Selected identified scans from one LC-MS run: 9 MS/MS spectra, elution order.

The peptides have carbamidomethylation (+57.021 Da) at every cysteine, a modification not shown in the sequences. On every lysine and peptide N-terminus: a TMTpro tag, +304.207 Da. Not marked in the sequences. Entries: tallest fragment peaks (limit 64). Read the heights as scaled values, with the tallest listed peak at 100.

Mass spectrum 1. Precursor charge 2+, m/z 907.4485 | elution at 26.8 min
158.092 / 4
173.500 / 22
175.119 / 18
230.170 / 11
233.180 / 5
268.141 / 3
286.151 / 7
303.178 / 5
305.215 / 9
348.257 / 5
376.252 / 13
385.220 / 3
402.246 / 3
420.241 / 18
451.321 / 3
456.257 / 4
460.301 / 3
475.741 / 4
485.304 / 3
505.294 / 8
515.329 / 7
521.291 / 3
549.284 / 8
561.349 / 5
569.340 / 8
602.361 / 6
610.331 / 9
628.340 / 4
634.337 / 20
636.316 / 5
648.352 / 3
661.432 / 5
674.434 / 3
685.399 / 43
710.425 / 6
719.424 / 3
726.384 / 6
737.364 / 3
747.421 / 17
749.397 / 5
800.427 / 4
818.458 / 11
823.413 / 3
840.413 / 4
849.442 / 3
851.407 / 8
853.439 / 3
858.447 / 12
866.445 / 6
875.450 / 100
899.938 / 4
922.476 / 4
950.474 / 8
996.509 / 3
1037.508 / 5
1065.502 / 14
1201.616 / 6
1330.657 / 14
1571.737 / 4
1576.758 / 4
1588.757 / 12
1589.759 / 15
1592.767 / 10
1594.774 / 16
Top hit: DESTNVDM[Oxidation]SLVQR
Conf.: 0.99
Fragment ions:
158.092 / 4 (y1-NH3+)
173.500 / 22 (?)
175.119 / 18 (y1+)
230.170 / 11 (?)
233.180 / 5 (?)
268.141 / 3 (?)
286.151 / 7 (y2-NH3+)
303.178 / 5 (y2+)
305.215 / 9 (cleaved tag)
348.257 / 5 (?)
376.252 / 13 (?)
385.220 / 3 (y3-NH3+)
402.246 / 3 (y3+)
420.241 / 18 (b1+)
451.321 / 3 (?)
456.257 / 4 (?)
460.301 / 3 (?)
475.741 / 4 (?)
485.304 / 3 (?)
505.294 / 8 (?)
515.329 / 7 (y4+)
521.291 / 3 (a2+)
549.284 / 8 (b2+)
561.349 / 5 (?)
569.340 / 8 (?)
602.361 / 6 (y5+)
610.331 / 9 (?)
628.340 / 4 (?)
634.337 / 20 (?)
636.316 / 5 (b3+)
648.352 / 3 (?)
661.432 / 5 (?)
674.434 / 3 (?)
685.399 / 43 (y6-CH4SO+)
710.425 / 6 (?)
719.424 / 3 (?)
726.384 / 6 (?)
737.364 / 3 (b4+)
747.421 / 17 (?)
749.397 / 5 (y6+)
800.427 / 4 (y7-CH4SO+)
818.458 / 11 (?)
823.413 / 3 (a5+)
840.413 / 4 (?)
849.442 / 3 (?)
851.407 / 8 (b5+)
853.439 / 3 (?)
858.447 / 12 (?)
866.445 / 6 (?)
875.450 / 100 (p-CH4SO++)
899.938 / 4 (?)
922.476 / 4 (a6+)
950.474 / 8 (b6+)
996.509 / 3 (?)
1037.508 / 5 (a7+)
1065.502 / 14 (b7+)
1201.616 / 6 (y11-CH4SO+)
1330.657 / 14 (y12-CH4SO+)
1571.737 / 4 (?)
1576.758 / 4 (?)
1588.757 / 12 (?)
1589.759 / 15 (?)
1592.767 / 10 (?)
1594.774 / 16 (?)

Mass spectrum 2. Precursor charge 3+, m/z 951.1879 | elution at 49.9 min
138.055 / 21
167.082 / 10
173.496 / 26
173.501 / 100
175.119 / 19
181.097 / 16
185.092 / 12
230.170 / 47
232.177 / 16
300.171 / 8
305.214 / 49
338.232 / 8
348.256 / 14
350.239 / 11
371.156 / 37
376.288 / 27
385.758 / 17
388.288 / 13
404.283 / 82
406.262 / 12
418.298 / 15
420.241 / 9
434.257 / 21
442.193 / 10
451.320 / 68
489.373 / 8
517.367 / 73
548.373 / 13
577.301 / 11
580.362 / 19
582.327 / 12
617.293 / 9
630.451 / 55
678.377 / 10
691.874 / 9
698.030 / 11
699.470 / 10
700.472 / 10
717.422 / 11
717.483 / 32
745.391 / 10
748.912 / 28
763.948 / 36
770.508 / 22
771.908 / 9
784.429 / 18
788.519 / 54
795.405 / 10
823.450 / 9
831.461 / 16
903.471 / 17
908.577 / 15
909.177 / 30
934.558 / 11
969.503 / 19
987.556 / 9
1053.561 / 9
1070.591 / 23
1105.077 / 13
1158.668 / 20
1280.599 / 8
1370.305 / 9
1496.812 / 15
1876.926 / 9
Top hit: VIISTPSADAPMFVMGVNHEK
Conf.: 0.90
Fragment ions:
138.055 / 21 (?)
167.082 / 10 (?)
173.496 / 26 (?)
173.501 / 100 (?)
175.119 / 19 (?)
181.097 / 16 (?)
185.092 / 12 (?)
230.170 / 47 (?)
232.177 / 16 (?)
300.171 / 8 (?)
305.214 / 49 (cleaved tag)
338.232 / 8 (?)
348.256 / 14 (?)
350.239 / 11 (?)
371.156 / 37 (internal PSAD)
376.288 / 27 (a1+)
385.758 / 17 (?)
388.288 / 13 (?)
404.283 / 82 (b1+)
406.262 / 12 (?)
418.298 / 15 (?)
420.241 / 9 (?)
434.257 / 21 (?)
442.193 / 10 (internal PSADA)
451.320 / 68 (y1+)
489.373 / 8 (a2+)
517.367 / 73 (b2+)
548.373 / 13 (?)
577.301 / 11 (?)
580.362 / 19 (y2+)
582.327 / 12 (?)
617.293 / 9 (?)
630.451 / 55 (b3+)
678.377 / 10 (?)
691.874 / 9 (?)
698.030 / 11 (?)
699.470 / 10 (b4-H2O+)
700.472 / 10 (?)
717.422 / 11 (y3+)
717.483 / 32 (b4+)
745.391 / 10 (?)
748.912 / 28 (?)
763.948 / 36 (?)
770.508 / 22 (?)
771.908 / 9 (?)
784.429 / 18 (?)
788.519 / 54 (?)
795.405 / 10 (?)
823.450 / 9 (?)
831.461 / 16 (y4+)
903.471 / 17 (?)
908.577 / 15 (?)
909.177 / 30 (?)
934.558 / 11 (?)
969.503 / 19 (?)
987.556 / 9 (y6+)
1053.561 / 9 (?)
1070.591 / 23 (?)
1105.077 / 13 (?)
1158.668 / 20 (?)
1280.599 / 8 (?)
1370.305 / 9 (?)
1496.812 / 15 (?)
1876.926 / 9 (?)

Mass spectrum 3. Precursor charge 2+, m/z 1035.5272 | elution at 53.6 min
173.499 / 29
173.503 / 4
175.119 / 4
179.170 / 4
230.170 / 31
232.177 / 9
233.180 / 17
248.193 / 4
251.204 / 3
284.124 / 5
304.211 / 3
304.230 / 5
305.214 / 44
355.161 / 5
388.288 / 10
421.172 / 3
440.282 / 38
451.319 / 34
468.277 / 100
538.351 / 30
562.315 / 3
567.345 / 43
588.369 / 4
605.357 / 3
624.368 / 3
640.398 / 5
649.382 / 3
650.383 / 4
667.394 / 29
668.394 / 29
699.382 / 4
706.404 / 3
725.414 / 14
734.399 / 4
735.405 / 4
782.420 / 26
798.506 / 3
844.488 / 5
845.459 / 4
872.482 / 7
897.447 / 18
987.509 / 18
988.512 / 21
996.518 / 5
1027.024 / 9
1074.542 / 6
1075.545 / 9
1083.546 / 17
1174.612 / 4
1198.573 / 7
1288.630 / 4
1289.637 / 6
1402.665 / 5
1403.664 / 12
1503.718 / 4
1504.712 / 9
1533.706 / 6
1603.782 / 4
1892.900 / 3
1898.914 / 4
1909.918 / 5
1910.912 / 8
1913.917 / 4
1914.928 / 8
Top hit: YVTGFDSVDDESK
Conf.: 0.99
Fragment ions:
173.499 / 29 (?)
173.503 / 4 (?)
175.119 / 4 (?)
179.170 / 4 (?)
230.170 / 31 (?)
232.177 / 9 (?)
233.180 / 17 (?)
248.193 / 4 (?)
251.204 / 3 (?)
284.124 / 5 (?)
304.211 / 3 (?)
304.230 / 5 (?)
305.214 / 44 (cleaved tag)
355.161 / 5 (?)
388.288 / 10 (?)
421.172 / 3 (internal TGFD)
440.282 / 38 (a1+)
451.319 / 34 (y1+)
468.277 / 100 (b1+)
538.351 / 30 (y2+)
562.315 / 3 (?)
567.345 / 43 (b2+)
588.369 / 4 (?)
605.357 / 3 (?)
624.368 / 3 (?)
640.398 / 5 (a3+)
649.382 / 3 (y3-H2O+)
650.383 / 4 (b3-H2O+)
667.394 / 29 (y3+)
668.394 / 29 (b3+)
699.382 / 4 (?)
706.404 / 3 (?)
725.414 / 14 (b4+)
734.399 / 4 (?)
735.405 / 4 (?)
782.420 / 26 (y4+)
798.506 / 3 (?)
844.488 / 5 (a5+)
845.459 / 4 (?)
872.482 / 7 (b5+)
897.447 / 18 (y5+)
987.509 / 18 (b6+)
988.512 / 21 (b6+ M+1)
996.518 / 5 (y6+)
1027.024 / 9 (p-NH3++)
1074.542 / 6 (b7+)
1075.545 / 9 (?)
1083.546 / 17 (y7+)
1174.612 / 4 (?)
1198.573 / 7 (y8+)
1288.630 / 4 (b9+)
1289.637 / 6 (b9+ M+1)
1402.665 / 5 (y10+)
1403.664 / 12 (b10+)
1503.718 / 4 (y11+)
1504.712 / 9 (?)
1533.706 / 6 (?)
1603.782 / 4 (?)
1892.900 / 3 (?)
1898.914 / 4 (?)
1909.918 / 5 (?)
1910.912 / 8 (?)
1913.917 / 4 (?)
1914.928 / 8 (?)

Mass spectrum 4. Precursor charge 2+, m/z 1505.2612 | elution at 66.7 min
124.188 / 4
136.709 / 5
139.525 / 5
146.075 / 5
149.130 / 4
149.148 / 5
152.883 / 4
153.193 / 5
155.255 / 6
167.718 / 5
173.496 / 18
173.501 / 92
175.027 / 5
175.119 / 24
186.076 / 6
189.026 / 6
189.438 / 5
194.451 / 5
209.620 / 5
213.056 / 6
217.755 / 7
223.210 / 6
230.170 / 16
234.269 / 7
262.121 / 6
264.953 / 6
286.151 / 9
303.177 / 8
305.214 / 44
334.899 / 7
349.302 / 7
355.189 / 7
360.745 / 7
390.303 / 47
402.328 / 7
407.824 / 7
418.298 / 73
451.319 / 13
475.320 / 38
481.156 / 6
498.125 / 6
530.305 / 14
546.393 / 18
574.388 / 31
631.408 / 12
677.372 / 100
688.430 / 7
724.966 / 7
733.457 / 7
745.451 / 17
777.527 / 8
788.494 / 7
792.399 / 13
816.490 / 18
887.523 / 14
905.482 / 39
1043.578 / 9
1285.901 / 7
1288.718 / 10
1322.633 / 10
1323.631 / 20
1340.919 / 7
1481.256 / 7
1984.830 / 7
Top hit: IGVGGGAASSVQVQGDNTSDLDFGAVQR
Conf.: 0.99
Fragment ions:
124.188 / 4 (?)
136.709 / 5 (?)
139.525 / 5 (?)
146.075 / 5 (?)
149.130 / 4 (?)
149.148 / 5 (?)
152.883 / 4 (?)
153.193 / 5 (?)
155.255 / 6 (?)
167.718 / 5 (?)
173.496 / 18 (?)
173.501 / 92 (?)
175.027 / 5 (?)
175.119 / 24 (y1+)
186.076 / 6 (?)
189.026 / 6 (?)
189.438 / 5 (?)
194.451 / 5 (?)
209.620 / 5 (?)
213.056 / 6 (?)
217.755 / 7 (?)
223.210 / 6 (?)
230.170 / 16 (?)
234.269 / 7 (?)
262.121 / 6 (?)
264.953 / 6 (?)
286.151 / 9 (y2-NH3+)
303.177 / 8 (y2+)
305.214 / 44 (cleaved tag)
334.899 / 7 (?)
349.302 / 7 (?)
355.189 / 7 (?)
360.745 / 7 (?)
390.303 / 47 (a1+)
402.328 / 7 (?)
407.824 / 7 (?)
418.298 / 73 (b1+)
451.319 / 13 (?)
475.320 / 38 (b2+)
481.156 / 6 (?)
498.125 / 6 (?)
530.305 / 14 (y5+)
546.393 / 18 (a3+)
574.388 / 31 (b3+)
631.408 / 12 (b4+)
677.372 / 100 (y6+)
688.430 / 7 (b5+)
724.966 / 7 (?)
733.457 / 7 (?)
745.451 / 17 (b6+)
777.527 / 8 (?)
788.494 / 7 (a7+)
792.399 / 13 (y7+)
816.490 / 18 (b7+)
887.523 / 14 (b8+)
905.482 / 39 (y8+)
1043.578 / 9 (b10-H2O+)
1285.901 / 7 (?)
1288.718 / 10 (b12+)
1322.633 / 10 (y12+)
1323.631 / 20 (?)
1340.919 / 7 (?)
1481.256 / 7 (?)
1984.830 / 7 (?)

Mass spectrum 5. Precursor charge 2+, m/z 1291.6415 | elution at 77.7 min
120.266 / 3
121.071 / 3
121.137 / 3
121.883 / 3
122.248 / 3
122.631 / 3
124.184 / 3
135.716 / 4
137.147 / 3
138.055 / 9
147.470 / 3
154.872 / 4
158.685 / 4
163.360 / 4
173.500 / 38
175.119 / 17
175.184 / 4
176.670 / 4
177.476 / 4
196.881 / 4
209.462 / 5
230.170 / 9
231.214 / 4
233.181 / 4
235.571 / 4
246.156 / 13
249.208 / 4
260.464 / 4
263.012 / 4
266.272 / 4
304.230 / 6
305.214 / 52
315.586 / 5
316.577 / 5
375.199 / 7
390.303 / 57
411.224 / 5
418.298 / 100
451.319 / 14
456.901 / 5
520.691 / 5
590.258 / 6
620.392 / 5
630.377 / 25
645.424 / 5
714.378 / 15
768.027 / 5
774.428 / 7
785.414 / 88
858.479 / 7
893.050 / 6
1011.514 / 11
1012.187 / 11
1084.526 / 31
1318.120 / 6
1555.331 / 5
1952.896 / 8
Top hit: LPDGSSFTNQFPSDAPLEEAR
Conf.: 0.90
Fragment ions:
120.266 / 3 (?)
121.071 / 3 (?)
121.137 / 3 (?)
121.883 / 3 (?)
122.248 / 3 (?)
122.631 / 3 (?)
124.184 / 3 (?)
135.716 / 4 (?)
137.147 / 3 (?)
138.055 / 9 (?)
147.470 / 3 (?)
154.872 / 4 (?)
158.685 / 4 (?)
163.360 / 4 (?)
173.500 / 38 (?)
175.119 / 17 (y1+)
175.184 / 4 (?)
176.670 / 4 (?)
177.476 / 4 (?)
196.881 / 4 (?)
209.462 / 5 (?)
230.170 / 9 (?)
231.214 / 4 (?)
233.181 / 4 (?)
235.571 / 4 (?)
246.156 / 13 (y2+)
249.208 / 4 (?)
260.464 / 4 (?)
263.012 / 4 (?)
266.272 / 4 (?)
304.230 / 6 (?)
305.214 / 52 (cleaved tag)
315.586 / 5 (?)
316.577 / 5 (?)
375.199 / 7 (y3+)
390.303 / 57 (a1+)
411.224 / 5 (internal APLE)
418.298 / 100 (b1+)
451.319 / 14 (?)
456.901 / 5 (?)
520.691 / 5 (?)
590.258 / 6 (?)
620.392 / 5 (?)
630.377 / 25 (b3+)
645.424 / 5 (?)
714.378 / 15 (y6+)
768.027 / 5 (?)
774.428 / 7 (b5+)
785.414 / 88 (y7+)
858.479 / 7 (?)
893.050 / 6 (?)
1011.514 / 11 (?)
1012.187 / 11 (?)
1084.526 / 31 (y10+)
1318.120 / 6 (?)
1555.331 / 5 (?)
1952.896 / 8 (y18+)

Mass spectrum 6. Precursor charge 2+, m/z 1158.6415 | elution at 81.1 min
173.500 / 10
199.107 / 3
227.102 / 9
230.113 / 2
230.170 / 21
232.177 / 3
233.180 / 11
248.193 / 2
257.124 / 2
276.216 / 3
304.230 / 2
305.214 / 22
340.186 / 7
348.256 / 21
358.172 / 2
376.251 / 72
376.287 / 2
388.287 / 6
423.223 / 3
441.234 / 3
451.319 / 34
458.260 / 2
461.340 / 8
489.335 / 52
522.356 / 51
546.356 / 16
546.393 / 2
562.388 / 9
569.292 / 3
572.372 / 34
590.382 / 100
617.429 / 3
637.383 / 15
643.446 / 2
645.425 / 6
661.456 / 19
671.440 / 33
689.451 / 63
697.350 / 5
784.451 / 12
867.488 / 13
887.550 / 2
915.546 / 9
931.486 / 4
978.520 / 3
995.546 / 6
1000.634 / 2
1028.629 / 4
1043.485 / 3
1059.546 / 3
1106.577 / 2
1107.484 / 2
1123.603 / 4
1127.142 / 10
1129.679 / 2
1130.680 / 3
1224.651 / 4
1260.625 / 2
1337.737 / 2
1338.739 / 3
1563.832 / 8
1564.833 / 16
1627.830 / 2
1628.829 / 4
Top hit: ALTVPELTQQM[Oxidation]FDAK
Conf.: 0.99
Fragment ions:
173.500 / 10 (?)
199.107 / 3 (internal PE-CO)
227.102 / 9 (internal PE)
230.113 / 2 (internal TQ)
230.170 / 21 (?)
232.177 / 3 (?)
233.180 / 11 (?)
248.193 / 2 (?)
257.124 / 2 (internal QQ)
276.216 / 3 (?)
304.230 / 2 (?)
305.214 / 22 (cleaved tag)
340.186 / 7 (internal PEL)
348.256 / 21 (a1+)
358.172 / 2 (internal TQQ)
376.251 / 72 (b1+)
376.287 / 2 (?)
388.287 / 6 (?)
423.223 / 3 (?)
441.234 / 3 (internal PELT)
451.319 / 34 (y1+)
458.260 / 2 (?)
461.340 / 8 (a2+)
489.335 / 52 (b2+)
522.356 / 51 (y2+)
546.356 / 16 (?)
546.393 / 2 (?)
562.388 / 9 (a3+)
569.292 / 3 (internal PELTQ)
572.372 / 34 (b3-H2O+)
590.382 / 100 (b3+)
617.429 / 3 (?)
637.383 / 15 (y3+)
643.446 / 2 (?)
645.425 / 6 (?)
661.456 / 19 (a4+)
671.440 / 33 (b4-H2O+)
689.451 / 63 (b4+)
697.350 / 5 (internal PELTQQ)
784.451 / 12 (y4+)
867.488 / 13 (y5-CH4SO+)
887.550 / 2 (a6+)
915.546 / 9 (b6+)
931.486 / 4 (y5+)
978.520 / 3 (?)
995.546 / 6 (y6-CH4SO+)
1000.634 / 2 (a7+)
1028.629 / 4 (b7+)
1043.485 / 3 (?)
1059.546 / 3 (y6+)
1106.577 / 2 (?)
1107.484 / 2 (?)
1123.603 / 4 (y7-CH4SO+)
1127.142 / 10 (?)
1129.679 / 2 (b8+)
1130.680 / 3 (?)
1224.651 / 4 (y8-CH4SO+)
1260.625 / 2 (?)
1337.737 / 2 (y9-CH4SO+)
1338.739 / 3 (y9-CH4SO+ M+1)
1563.832 / 8 (y11-CH4SO+)
1564.833 / 16 (y11-CH4SO+ M+1)
1627.830 / 2 (y11+)
1628.829 / 4 (y11+ M+1)

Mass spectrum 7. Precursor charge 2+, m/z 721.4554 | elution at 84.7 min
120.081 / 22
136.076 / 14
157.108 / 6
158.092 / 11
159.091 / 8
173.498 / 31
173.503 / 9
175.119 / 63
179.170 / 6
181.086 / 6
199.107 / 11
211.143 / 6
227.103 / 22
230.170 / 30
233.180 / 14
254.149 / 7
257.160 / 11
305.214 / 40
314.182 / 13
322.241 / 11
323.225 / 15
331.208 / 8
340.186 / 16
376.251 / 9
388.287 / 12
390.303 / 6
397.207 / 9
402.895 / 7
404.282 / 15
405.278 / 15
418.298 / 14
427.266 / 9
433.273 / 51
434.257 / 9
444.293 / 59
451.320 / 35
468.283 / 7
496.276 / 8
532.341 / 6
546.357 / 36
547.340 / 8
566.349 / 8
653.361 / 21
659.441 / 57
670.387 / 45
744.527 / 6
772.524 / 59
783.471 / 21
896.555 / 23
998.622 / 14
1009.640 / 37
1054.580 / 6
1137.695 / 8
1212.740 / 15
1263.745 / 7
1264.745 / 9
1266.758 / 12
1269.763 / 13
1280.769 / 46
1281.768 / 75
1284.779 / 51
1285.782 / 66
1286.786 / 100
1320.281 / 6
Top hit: QLLLPELGVR
Conf.: 0.99
Fragment ions:
120.081 / 22 (?)
136.076 / 14 (?)
157.108 / 6 (y1-H2O+)
158.092 / 11 (y1-NH3+)
159.091 / 8 (?)
173.498 / 31 (?)
173.503 / 9 (?)
175.119 / 63 (y1+)
179.170 / 6 (?)
181.086 / 6 (?)
199.107 / 11 (?)
211.143 / 6 (?)
227.103 / 22 (?)
230.170 / 30 (?)
233.180 / 14 (?)
254.149 / 7 (?)
257.160 / 11 (y2-NH3+)
305.214 / 40 (cleaved tag)
314.182 / 13 (y3-NH3+)
322.241 / 11 (?)
323.225 / 15 (?)
331.208 / 8 (y3+)
340.186 / 16 (internal LPE)
376.251 / 9 (?)
388.287 / 12 (?)
390.303 / 6 (?)
397.207 / 9 (internal PELG)
402.895 / 7 (?)
404.282 / 15 (?)
405.278 / 15 (a1+)
418.298 / 14 (?)
427.266 / 9 (y4-NH3+)
433.273 / 51 (b1+)
434.257 / 9 (?)
444.293 / 59 (y4+)
451.320 / 35 (?)
468.283 / 7 (?)
496.276 / 8 (internal PELGV)
532.341 / 6 (?)
546.357 / 36 (b2+)
547.340 / 8 (?)
566.349 / 8 (?)
653.361 / 21 (y6-NH3+)
659.441 / 57 (b3+)
670.387 / 45 (y6+)
744.527 / 6 (a4+)
772.524 / 59 (b4+)
783.471 / 21 (y7+)
896.555 / 23 (y8+)
998.622 / 14 (b6+)
1009.640 / 37 (y9+)
1054.580 / 6 (?)
1137.695 / 8 (?)
1212.740 / 15 (?)
1263.745 / 7 (?)
1264.745 / 9 (?)
1266.758 / 12 (?)
1269.763 / 13 (?)
1280.769 / 46 (?)
1281.768 / 75 (?)
1284.779 / 51 (?)
1285.782 / 66 (?)
1286.786 / 100 (?)
1320.281 / 6 (?)

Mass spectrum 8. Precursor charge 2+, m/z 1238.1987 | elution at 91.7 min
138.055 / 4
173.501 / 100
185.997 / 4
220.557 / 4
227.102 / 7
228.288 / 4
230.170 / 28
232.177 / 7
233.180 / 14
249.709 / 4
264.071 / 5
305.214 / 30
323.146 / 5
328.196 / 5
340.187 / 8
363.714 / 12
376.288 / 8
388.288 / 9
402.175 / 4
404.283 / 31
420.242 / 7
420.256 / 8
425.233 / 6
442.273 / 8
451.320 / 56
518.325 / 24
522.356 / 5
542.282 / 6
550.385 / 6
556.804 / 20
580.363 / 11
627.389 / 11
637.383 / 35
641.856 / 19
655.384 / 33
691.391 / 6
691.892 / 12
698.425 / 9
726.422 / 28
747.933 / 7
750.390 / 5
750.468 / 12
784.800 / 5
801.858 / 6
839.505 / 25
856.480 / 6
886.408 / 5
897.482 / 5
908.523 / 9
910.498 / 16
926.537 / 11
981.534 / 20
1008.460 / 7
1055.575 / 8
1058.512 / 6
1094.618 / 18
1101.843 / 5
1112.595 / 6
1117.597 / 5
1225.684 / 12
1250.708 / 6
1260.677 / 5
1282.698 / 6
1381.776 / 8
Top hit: VNHALSEGLGVIACIGEK
Conf.: 0.99
Fragment ions:
138.055 / 4 (?)
173.501 / 100 (?)
185.997 / 4 (?)
220.557 / 4 (?)
227.102 / 7 (?)
228.288 / 4 (?)
230.170 / 28 (?)
232.177 / 7 (?)
233.180 / 14 (?)
249.709 / 4 (?)
264.071 / 5 (?)
305.214 / 30 (cleaved tag)
323.146 / 5 (internal NHA)
328.196 / 5 (?)
340.187 / 8 (?)
363.714 / 12 (?)
376.288 / 8 (a1+)
388.288 / 9 (?)
402.175 / 4 (?)
404.283 / 31 (b1+)
420.242 / 7 (?)
420.256 / 8 (?)
425.233 / 6 (?)
442.273 / 8 (?)
451.320 / 56 (y1+)
518.325 / 24 (b2+)
522.356 / 5 (?)
542.282 / 6 (?)
550.385 / 6 (?)
556.804 / 20 (?)
580.363 / 11 (y2+)
627.389 / 11 (a3+)
637.383 / 35 (y3+)
641.856 / 19 (b10++)
655.384 / 33 (b3+)
691.391 / 6 (b11++)
691.892 / 12 (?)
698.425 / 9 (a4+)
726.422 / 28 (b4+)
747.933 / 7 (b12++)
750.390 / 5 (?)
750.468 / 12 (y4+)
784.800 / 5 (?)
801.858 / 6 (?)
839.505 / 25 (b5+)
856.480 / 6 (?)
886.408 / 5 (?)
897.482 / 5 (?)
908.523 / 9 (b6-H2O+)
910.498 / 16 (y5+)
926.537 / 11 (b6+)
981.534 / 20 (y6+)
1008.460 / 7 (?)
1055.575 / 8 (b7+)
1058.512 / 6 (?)
1094.618 / 18 (y7+)
1101.843 / 5 (?)
1112.595 / 6 (b8+)
1117.597 / 5 (?)
1225.684 / 12 (b9+)
1250.708 / 6 (y9+)
1260.677 / 5 (?)
1282.698 / 6 (b10+)
1381.776 / 8 (b11+)

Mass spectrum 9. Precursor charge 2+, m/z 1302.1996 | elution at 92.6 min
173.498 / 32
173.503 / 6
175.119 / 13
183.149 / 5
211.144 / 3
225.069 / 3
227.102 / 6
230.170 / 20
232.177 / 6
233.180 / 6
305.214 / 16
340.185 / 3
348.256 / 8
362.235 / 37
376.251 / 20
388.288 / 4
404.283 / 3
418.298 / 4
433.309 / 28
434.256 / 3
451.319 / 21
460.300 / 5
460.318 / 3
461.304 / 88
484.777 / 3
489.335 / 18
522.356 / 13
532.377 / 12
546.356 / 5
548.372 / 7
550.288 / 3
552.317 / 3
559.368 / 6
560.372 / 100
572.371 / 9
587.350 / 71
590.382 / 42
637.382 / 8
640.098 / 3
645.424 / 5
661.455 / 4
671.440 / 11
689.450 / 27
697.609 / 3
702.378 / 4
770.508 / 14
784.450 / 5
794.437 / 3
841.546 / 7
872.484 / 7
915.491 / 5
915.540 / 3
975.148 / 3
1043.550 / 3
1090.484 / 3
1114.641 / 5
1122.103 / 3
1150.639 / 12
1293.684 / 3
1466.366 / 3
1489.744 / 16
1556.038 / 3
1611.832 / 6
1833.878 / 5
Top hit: GVVPLAGTDGETTTQGLDGLLER
Conf.: 0.90
Fragment ions:
173.498 / 32 (?)
173.503 / 6 (?)
175.119 / 13 (y1+)
183.149 / 5 (internal PL-CO)
211.144 / 3 (internal PL)
225.069 / 3 (?)
227.102 / 6 (?)
230.170 / 20 (?)
232.177 / 6 (?)
233.180 / 6 (?)
305.214 / 16 (cleaved tag)
340.185 / 3 (?)
348.256 / 8 (?)
362.235 / 37 (b1+)
376.251 / 20 (?)
388.288 / 4 (?)
404.283 / 3 (?)
418.298 / 4 (?)
433.309 / 28 (a2+)
434.256 / 3 (?)
451.319 / 21 (?)
460.300 / 5 (?)
460.318 / 3 (?)
461.304 / 88 (b2+)
484.777 / 3 (?)
489.335 / 18 (?)
522.356 / 13 (?)
532.377 / 12 (a3+)
546.356 / 5 (?)
548.372 / 7 (?)
550.288 / 3 (?)
552.317 / 3 (?)
559.368 / 6 (?)
560.372 / 100 (b3+)
572.371 / 9 (?)
587.350 / 71 (y5+)
590.382 / 42 (?)
637.382 / 8 (?)
640.098 / 3 (?)
645.424 / 5 (?)
661.455 / 4 (?)
671.440 / 11 (?)
689.450 / 27 (?)
697.609 / 3 (?)
702.378 / 4 (y6+)
770.508 / 14 (b5+)
784.450 / 5 (?)
794.437 / 3 (?)
841.546 / 7 (b6+)
872.484 / 7 (y8+)
915.491 / 5 (?)
915.540 / 3 (?)
975.148 / 3 (?)
1043.550 / 3 (?)
1090.484 / 3 (?)
1114.641 / 5 (b9+)
1122.103 / 3 (?)
1150.639 / 12 (?)
1293.684 / 3 (p-NH3++)
1466.366 / 3 (?)
1489.744 / 16 (y14+)
1556.038 / 3 (?)
1611.832 / 6 (?)
1833.878 / 5 (y18+)

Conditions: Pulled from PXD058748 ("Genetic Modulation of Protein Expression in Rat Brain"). Sampled organism(s): Rattus norvegicus. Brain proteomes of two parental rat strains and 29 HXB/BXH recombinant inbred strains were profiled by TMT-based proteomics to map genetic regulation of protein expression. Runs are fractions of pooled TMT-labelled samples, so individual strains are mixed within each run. Sample conditions: material: whole brain. Proteins were subjected to digestion with trypsin. These are HCD spectra acquired on Orbitrap Fusion.